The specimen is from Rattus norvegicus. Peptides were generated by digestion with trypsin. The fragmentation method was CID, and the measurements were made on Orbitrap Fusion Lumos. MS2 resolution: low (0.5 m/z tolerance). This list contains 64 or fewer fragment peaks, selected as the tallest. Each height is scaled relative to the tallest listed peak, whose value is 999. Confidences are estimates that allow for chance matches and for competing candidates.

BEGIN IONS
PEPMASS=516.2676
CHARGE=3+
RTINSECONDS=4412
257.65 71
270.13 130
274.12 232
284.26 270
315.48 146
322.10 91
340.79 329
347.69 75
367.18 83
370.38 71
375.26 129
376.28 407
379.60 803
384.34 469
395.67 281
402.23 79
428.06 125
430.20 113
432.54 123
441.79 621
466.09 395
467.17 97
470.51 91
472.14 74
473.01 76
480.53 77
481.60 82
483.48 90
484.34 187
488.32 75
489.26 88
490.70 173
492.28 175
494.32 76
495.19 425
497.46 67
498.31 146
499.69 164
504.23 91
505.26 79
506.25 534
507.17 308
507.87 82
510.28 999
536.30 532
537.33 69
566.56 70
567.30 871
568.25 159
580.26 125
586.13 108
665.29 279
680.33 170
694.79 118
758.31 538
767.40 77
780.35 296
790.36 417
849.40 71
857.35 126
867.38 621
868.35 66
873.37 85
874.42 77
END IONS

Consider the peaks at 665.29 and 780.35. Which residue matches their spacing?
The step is 115.06; aspartate (D) has residue mass 115.03 and matches it.

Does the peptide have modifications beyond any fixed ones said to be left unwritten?
Yes, the peptide is modified: a TMT 6/10/11-plex tag on the N-terminus, carbamidomethylation on C8 and a TMT 6/10/11-plex tag on K9.

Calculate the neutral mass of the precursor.
1545.781 Da, the result of (m/z minus 1.00728) times 3.

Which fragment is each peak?
376.28,y1 +K(tmt)
536.30,y2 +C(cam)
665.29,y3 +E
780.35,y4 +D
867.38,y5 +S
490.70,y6²⁺ +I
430.20,b2 +(tmt)-AE
567.30,b3 +H
284.26,b3²⁺
680.33,b4 +I
340.79,b4²⁺
767.40,b5 +S
384.34,b5²⁺
441.79,b6²⁺ +D
506.25,b7²⁺ +E
849.40,y5-H2O
375.26,b5-H2O²⁺
402.23,a2
510.28,prec-H2O³⁺
537.33,y2+i
568.25,b3+i
868.35,y5+i

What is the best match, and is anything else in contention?
(tmt)-AEHISDEC(cam)K(tmt)
Estimated confidence: 0.99

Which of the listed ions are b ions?
b2, b3, b4, b5, b6 and b7.

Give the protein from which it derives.
Large ribosomal subunit protein uL3 (Rpl3, P21531), residues 107 to 115.